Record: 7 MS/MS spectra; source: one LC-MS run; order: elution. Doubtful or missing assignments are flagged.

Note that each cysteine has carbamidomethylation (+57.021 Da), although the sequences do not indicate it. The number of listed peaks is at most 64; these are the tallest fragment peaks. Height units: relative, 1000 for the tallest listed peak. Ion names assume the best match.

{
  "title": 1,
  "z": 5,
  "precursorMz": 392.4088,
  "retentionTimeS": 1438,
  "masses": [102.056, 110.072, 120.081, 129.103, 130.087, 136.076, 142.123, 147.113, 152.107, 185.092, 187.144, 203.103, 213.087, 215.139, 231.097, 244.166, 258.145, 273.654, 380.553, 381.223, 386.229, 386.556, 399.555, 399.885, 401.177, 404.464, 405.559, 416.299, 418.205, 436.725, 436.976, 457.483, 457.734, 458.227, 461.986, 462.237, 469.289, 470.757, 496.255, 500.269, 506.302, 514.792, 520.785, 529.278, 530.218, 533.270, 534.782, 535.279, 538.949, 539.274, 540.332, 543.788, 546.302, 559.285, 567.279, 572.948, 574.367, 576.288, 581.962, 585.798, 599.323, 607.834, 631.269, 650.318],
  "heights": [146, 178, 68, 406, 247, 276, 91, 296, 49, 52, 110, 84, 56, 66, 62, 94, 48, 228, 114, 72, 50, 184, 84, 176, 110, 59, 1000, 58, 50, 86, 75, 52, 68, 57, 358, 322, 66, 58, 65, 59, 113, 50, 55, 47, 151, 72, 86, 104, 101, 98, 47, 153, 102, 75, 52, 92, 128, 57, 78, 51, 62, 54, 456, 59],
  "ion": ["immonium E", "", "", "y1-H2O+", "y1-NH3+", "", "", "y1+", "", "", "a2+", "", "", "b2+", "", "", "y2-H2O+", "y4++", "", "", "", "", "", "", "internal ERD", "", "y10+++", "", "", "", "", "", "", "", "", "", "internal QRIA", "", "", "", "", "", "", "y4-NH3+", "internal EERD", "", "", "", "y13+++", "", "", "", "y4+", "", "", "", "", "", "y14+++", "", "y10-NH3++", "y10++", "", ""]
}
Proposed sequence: LTEERDQRIAAENREK (strong, 90%)
Bond coverage: 5 of 15
Protein match: Unconventional myosin-XVIIIa (MYO18A, Q92614)
Protein's organism: Homo sapiens
Precursor neutral mass: 1957.008 Da

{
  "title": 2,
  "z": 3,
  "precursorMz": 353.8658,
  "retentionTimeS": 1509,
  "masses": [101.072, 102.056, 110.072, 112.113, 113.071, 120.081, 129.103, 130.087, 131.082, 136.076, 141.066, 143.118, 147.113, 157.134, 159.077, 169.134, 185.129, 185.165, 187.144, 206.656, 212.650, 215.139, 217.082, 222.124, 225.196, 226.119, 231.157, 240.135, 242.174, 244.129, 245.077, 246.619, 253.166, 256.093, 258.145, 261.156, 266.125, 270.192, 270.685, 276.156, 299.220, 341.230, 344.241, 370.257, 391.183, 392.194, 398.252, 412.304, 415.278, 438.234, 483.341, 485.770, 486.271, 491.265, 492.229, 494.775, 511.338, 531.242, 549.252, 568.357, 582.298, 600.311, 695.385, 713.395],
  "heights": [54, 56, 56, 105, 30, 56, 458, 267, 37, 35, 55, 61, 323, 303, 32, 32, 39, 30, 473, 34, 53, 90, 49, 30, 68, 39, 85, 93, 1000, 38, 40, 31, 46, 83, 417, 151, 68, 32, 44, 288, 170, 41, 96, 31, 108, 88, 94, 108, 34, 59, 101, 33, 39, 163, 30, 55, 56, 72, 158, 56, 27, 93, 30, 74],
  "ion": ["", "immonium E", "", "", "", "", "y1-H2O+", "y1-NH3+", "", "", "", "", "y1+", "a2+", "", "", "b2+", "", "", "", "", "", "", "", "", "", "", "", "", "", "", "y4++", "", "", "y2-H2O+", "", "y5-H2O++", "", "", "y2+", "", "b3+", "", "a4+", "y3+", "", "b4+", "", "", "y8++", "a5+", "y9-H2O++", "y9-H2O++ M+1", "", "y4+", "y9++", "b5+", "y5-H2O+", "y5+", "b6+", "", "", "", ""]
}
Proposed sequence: AIRGIGTDEK (very strong, 99%)
Bond coverage: 9 of 9
Protein match: Annexin A3 (ANXA3, P12429)
Protein's organism: Homo sapiens
Precursor neutral mass: 1058.576 Da

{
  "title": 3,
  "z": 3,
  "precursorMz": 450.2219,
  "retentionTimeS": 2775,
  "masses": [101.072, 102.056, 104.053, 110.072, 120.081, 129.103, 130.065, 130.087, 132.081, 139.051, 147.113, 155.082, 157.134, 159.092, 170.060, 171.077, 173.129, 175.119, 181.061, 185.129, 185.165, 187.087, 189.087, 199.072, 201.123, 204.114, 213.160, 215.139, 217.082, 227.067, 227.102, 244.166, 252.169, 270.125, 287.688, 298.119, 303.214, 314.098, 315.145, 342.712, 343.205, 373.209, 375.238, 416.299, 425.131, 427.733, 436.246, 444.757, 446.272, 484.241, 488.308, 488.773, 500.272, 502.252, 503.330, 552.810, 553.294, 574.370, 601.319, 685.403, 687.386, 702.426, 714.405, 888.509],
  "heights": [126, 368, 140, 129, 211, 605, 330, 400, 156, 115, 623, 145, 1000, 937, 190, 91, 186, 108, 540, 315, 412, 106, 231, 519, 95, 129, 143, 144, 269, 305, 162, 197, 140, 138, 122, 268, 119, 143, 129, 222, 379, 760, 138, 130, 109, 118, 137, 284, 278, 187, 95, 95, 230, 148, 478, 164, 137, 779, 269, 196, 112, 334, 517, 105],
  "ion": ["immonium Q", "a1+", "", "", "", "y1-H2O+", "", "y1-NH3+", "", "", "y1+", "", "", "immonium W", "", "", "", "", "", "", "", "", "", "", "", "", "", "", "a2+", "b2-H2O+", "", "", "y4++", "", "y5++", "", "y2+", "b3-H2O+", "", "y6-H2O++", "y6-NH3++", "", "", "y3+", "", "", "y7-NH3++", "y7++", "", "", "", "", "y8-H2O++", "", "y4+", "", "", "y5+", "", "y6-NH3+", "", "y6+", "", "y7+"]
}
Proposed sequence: EDSEWQASLRK (very strong, 99%)
Bond coverage: 7 of 10
Protein match: SH2 domain-containing protein 4A (SH2D4A, Q9H788)
Protein's organism: Homo sapiens
Precursor neutral mass: 1347.644 Da

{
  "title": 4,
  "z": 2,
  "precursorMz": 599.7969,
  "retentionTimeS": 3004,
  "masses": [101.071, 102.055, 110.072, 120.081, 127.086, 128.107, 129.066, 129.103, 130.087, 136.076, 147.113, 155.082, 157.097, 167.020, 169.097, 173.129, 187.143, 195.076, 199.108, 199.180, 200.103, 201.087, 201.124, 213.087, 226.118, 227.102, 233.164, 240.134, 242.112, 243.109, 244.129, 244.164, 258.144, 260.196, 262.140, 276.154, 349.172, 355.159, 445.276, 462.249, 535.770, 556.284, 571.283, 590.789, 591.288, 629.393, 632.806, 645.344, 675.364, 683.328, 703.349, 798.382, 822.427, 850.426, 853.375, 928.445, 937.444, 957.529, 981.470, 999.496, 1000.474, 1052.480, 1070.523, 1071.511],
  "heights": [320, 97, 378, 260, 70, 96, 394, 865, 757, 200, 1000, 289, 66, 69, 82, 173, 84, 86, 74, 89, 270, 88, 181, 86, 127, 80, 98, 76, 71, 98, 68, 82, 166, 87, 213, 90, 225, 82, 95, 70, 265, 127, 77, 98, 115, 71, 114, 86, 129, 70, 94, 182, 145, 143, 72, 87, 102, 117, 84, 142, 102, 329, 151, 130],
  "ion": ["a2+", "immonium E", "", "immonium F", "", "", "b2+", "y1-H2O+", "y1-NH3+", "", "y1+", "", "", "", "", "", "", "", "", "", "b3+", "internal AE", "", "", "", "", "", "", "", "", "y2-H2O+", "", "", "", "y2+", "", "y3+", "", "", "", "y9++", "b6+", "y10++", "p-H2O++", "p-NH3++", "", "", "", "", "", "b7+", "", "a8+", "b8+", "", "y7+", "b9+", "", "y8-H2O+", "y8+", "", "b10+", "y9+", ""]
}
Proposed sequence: GAAAERFFSDK (very strong, 99%)
Bond coverage: 9 of 10
Protein match: ADP-dependent glucokinase (ADPGK, Q9BRR6)
Protein's organism: Homo sapiens
Precursor neutral mass: 1197.579 Da

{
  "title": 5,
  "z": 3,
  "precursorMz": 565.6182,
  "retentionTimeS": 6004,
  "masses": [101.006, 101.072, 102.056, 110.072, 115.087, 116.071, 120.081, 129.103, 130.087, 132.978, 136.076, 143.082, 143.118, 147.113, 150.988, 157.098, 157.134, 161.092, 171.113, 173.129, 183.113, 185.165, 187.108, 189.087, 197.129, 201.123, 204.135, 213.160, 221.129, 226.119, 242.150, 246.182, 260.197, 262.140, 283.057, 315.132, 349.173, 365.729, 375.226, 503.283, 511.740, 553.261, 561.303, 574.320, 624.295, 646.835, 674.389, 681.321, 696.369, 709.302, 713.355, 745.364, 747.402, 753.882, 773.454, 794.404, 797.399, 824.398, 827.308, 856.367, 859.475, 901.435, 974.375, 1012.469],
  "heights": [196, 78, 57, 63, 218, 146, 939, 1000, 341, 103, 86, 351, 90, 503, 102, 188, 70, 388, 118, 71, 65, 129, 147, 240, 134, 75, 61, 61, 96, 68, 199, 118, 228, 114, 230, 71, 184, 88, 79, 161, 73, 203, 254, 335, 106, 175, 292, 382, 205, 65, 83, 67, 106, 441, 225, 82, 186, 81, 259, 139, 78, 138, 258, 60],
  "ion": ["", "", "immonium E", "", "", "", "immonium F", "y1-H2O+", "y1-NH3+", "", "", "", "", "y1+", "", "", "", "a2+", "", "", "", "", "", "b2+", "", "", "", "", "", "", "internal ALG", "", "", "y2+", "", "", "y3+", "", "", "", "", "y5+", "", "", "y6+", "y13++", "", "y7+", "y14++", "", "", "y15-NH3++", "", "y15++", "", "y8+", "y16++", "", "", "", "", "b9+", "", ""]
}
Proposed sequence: TSN[Deamidated]VAREAALGAGFSDK (very strong, 99%)
Bond coverage: 11 of 16
Protein match: Trifunctional enzyme subunit beta, mitochondrial (HADHB, P55084)
Protein's organism: Homo sapiens
Precursor neutral mass: 1693.833 Da

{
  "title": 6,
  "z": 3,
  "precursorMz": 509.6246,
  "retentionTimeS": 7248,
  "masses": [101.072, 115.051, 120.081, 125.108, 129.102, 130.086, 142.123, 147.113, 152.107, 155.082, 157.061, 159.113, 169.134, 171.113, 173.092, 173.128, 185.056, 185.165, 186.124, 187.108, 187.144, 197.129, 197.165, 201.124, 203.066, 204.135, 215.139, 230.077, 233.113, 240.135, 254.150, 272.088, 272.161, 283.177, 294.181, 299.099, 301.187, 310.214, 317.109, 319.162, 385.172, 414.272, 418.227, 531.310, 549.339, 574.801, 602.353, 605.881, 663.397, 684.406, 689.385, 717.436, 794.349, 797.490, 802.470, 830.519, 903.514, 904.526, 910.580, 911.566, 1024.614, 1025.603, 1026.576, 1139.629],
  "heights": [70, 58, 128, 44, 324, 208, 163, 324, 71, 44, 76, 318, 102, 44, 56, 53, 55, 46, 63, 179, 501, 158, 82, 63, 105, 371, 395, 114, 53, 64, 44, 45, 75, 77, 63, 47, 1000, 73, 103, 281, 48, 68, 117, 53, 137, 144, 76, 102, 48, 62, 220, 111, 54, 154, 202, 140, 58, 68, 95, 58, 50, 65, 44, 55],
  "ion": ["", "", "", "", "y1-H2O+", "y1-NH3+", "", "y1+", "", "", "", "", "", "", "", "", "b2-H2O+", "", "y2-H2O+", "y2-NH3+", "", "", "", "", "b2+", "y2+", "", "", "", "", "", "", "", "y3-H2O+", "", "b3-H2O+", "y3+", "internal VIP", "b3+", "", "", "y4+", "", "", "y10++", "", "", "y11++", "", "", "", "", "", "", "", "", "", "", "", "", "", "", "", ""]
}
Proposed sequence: SN[Deamidated]NLTDRIVVIPGK (weak, 50%); SNN[Deamidated]LTDRIVVIPGK (weak, 50%)
The peaks do not settle the modification site.
Protein match: Histone-arginine methyltransferase CARM1 (CARM1, Q86X55)
Protein's organism: Homo sapiens
Precursor neutral mass: 1525.852 Da

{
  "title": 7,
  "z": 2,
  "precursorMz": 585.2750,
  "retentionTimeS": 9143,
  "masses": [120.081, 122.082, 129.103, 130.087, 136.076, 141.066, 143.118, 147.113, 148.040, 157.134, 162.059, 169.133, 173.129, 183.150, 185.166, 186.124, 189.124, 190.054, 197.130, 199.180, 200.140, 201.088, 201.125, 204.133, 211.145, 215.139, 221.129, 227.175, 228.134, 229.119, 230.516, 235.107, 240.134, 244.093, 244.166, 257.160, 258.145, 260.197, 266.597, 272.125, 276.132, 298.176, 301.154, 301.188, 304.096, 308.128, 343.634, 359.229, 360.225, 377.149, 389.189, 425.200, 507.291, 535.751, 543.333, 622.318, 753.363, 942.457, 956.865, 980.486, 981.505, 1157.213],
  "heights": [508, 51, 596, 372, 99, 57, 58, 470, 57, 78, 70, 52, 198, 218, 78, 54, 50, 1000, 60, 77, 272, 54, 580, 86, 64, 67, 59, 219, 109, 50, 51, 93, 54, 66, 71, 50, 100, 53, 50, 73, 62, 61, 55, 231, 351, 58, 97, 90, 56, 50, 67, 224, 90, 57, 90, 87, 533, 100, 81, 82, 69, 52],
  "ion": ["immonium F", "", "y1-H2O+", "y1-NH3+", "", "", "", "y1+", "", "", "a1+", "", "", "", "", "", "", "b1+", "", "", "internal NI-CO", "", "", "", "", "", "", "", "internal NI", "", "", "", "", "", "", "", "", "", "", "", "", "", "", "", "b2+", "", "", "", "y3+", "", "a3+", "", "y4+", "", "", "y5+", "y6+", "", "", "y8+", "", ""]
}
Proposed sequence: [Acetyl]-M[Oxidation]NIMDFNVK (strong, 90%)
Bond coverage: 7 of 8
Protein match: Endophilin-B1 (SH3GLB1, Q9Y371)
Protein's organism: Homo sapiens
Precursor neutral mass: 1168.535 Da

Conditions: Sample: Homo sapiens. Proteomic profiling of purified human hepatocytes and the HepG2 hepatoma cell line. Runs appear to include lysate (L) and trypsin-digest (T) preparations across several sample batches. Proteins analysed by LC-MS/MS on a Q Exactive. Recorded for this sample: method: Q Exactive, LC-MS/MS. The protein sample was treated with trypsin for digestion. The technique used to fragment the peptides was HCD.